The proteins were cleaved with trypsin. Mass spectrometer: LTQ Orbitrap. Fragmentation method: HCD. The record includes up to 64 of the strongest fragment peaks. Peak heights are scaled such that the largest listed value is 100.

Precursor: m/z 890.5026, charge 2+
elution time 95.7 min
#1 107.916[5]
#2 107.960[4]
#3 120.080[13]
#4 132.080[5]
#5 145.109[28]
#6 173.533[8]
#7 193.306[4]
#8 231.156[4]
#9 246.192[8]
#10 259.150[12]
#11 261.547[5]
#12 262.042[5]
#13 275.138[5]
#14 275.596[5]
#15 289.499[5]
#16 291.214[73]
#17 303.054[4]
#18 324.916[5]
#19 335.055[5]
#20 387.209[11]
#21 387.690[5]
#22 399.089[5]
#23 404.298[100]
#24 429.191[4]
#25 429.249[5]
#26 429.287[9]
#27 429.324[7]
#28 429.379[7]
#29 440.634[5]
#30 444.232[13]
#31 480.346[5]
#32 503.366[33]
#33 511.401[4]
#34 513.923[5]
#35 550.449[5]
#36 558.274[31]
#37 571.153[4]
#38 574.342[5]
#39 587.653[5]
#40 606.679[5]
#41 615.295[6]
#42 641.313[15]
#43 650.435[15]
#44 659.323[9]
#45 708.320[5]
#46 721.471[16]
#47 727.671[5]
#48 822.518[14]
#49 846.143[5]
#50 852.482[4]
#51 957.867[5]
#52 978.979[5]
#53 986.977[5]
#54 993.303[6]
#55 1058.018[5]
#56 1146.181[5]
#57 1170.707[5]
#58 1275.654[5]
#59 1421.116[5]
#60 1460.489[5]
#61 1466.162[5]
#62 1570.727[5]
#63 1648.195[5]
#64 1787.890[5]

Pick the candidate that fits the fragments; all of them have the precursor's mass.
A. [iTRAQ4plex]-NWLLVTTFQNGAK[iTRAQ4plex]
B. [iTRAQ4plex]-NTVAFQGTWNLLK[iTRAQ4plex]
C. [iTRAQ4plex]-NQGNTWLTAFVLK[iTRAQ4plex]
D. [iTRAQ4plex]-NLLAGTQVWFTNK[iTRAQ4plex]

C, that is, [iTRAQ4plex]-NQGNTWLTAFVLK[iTRAQ4plex].

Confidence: high, 99%
Peak labels:
| m/z | ion |
|---|---|
| 120.080 | immonium F |
| 145.109 | whole tag |
| 231.156 | a1+ |
| 259.150 | b1+ |
| 291.214 | y1+ |
| 387.209 | b2+ |
| 404.298 | y2+ |
| 444.232 | b3+ |
| 503.366 | y3+ |
| 558.274 | b4+ |
| 641.313 | b5-H2O+ |
| 650.435 | y4+ |
| 659.323 | b5+ |
| 721.471 | y5+ |
| 822.518 | y6+ |